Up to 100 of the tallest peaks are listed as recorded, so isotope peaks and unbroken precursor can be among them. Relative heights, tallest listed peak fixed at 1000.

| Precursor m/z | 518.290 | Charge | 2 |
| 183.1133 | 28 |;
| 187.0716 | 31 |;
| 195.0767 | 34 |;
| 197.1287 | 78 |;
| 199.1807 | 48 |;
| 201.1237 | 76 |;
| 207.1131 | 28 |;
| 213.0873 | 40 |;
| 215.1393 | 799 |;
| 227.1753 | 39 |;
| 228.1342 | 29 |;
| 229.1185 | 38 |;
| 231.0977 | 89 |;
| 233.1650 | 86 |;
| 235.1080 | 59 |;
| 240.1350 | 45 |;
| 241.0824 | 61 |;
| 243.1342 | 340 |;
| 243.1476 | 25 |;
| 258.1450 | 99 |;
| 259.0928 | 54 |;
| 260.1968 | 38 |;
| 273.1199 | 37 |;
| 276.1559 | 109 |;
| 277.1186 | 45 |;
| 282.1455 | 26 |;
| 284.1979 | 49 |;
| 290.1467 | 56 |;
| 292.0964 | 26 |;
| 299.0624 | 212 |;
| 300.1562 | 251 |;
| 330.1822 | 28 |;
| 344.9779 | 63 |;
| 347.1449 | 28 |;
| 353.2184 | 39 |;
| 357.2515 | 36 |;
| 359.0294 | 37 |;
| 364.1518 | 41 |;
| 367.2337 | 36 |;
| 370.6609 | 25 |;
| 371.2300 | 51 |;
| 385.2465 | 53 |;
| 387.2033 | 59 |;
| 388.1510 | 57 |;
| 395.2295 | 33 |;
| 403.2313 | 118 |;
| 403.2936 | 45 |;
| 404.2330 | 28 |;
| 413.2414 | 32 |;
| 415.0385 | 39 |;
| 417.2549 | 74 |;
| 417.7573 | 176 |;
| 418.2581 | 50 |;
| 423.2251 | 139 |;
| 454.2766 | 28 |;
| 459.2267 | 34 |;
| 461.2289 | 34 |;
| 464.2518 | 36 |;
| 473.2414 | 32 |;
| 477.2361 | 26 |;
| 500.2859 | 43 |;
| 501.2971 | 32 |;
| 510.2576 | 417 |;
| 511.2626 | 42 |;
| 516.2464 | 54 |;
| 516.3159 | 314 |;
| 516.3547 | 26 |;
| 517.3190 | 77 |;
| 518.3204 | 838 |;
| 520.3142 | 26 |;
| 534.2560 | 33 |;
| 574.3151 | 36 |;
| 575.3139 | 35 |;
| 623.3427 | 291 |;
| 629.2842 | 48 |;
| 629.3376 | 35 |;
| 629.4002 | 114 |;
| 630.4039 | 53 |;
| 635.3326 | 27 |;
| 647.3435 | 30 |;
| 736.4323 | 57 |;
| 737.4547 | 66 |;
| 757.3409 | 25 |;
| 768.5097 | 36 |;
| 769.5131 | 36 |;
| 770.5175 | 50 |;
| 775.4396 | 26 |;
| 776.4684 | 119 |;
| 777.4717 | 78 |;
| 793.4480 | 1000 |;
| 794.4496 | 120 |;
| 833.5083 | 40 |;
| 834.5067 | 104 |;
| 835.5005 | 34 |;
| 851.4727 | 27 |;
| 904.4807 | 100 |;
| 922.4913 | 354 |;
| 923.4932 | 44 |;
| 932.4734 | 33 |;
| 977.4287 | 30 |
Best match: LEGLISFEK (confidence 99%)
Mods: none
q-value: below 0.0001
Protein's organism: Chlorobaculum tepidum
Identified fragments: int. IS-H2O at 183.1133 | int. EG at 187.0716 | int. LI-CO at 199.1807 | int. IS at 201.1237 | int. SF-CO at 207.1131 | a2 at 215.1393 | int. LI at 227.1753 | int. SF at 235.1080 | b2 at 243.1342 | y2-H2O at 258.1450 | y2 at 276.1559 | int. FE at 277.1186 | b3-H2O at 282.1455 | int. GLI at 284.1979 | b3 at 300.1562 | int. SFE at 364.1518 | int. GLIS at 371.2300 | a4 at 385.2465 | b4-H2O at 395.2295 | b4 at 413.2414 | y3 at 423.2251 | int. ISFE at 477.2361 | y4 at 510.2576 | y4 isotope at 511.2626 | y5 at 623.3427 | y6 at 736.4323 | y7-H2O at 775.4396 | y7 at 793.4480 | y7 isotope at 794.4496 | y8-H2O at 904.4807 | y8 at 922.4913 | y8 isotope at 923.4932

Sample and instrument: Sampled organism(s): Chlorobaculum tepidum TLS. The sample: material: whole cell lysate; time: 40 hours post incubation. Protease used: trypsin. Frag. method: HCD.